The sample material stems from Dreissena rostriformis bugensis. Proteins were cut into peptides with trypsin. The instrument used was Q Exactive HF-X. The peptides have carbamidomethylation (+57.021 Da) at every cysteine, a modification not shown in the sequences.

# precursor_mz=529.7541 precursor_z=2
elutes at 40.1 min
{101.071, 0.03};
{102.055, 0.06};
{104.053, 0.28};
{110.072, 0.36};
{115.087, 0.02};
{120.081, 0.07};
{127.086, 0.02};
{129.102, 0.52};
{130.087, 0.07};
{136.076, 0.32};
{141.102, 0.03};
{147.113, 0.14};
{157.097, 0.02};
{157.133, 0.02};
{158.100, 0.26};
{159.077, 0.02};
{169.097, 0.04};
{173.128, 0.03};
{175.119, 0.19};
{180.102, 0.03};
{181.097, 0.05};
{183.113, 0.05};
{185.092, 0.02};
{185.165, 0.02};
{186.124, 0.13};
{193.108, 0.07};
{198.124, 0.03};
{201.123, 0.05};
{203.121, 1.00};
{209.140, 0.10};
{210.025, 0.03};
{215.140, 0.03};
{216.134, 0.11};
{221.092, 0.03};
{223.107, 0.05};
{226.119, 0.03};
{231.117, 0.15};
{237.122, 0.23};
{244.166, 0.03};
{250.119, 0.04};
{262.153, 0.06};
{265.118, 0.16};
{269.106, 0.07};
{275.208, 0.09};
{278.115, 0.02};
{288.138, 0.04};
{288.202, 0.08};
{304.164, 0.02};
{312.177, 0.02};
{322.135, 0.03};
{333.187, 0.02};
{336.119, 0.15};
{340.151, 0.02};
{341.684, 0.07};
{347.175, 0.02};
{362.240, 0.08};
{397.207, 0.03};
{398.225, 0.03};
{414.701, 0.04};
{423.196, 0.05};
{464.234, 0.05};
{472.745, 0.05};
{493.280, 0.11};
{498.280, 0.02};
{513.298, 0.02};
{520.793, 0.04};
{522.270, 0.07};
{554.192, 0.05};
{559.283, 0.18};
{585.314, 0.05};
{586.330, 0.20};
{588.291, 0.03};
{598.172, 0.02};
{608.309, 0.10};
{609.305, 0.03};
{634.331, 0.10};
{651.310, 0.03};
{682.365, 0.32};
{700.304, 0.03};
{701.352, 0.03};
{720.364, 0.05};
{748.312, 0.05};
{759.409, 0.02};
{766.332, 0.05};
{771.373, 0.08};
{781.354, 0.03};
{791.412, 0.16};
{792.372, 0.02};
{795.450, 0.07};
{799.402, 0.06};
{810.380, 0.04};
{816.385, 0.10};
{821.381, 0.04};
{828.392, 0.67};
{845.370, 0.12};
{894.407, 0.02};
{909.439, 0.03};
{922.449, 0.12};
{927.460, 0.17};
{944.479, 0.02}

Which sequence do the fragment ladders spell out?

The precursor sits at m/z 529.7541 with charge 2+, so the neutral mass is 1057.494 Da.

Starting from water plus a proton (19.018), the y series reads from the C-terminus:
y1 147.113: +128.095 = K
y2 275.208: +128.095 = K
y3 362.240: +87.032 = S
y4 493.280: +131.040 = M
y5 608.309: +115.029 = D
y6 771.373: +163.064 = Y
y7 828.392: +57.019 = G
y8 927.460: +99.068 = V
From the last y ion up to MH+: 131.04 = M

b series, reading in from the N-terminus, initial value a proton (1.007):
b2 231.117: +230.110 = a gap that may be E + T, or M + V (this step gives no order)
b3 288.138: +57.021 = G

For the matched peptide, MVGYDMSKK, the calculated mass is 1057.494 Da.

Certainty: 0.99
What each peak is: 104.05 [imm(M)]; 129.10 [y1-H2O]; 130.09 [y1-NH3]; 136.08 [imm(Y)]; 147.11 [y1]; 203.12 [a2]; 231.12 [b2]; 275.21 [y2]; 288.14 [b3]; 336.12 [int GYD]; 347.18 [int MSK]; 362.24 [y3]; 414.70 [y7^2]; 464.23 [y8^2]; 493.28 [y4]; 608.31 [y5]; 771.37 [y6]; 810.38 [y7-H2O]; 828.39 [y7]; 927.46 [y8]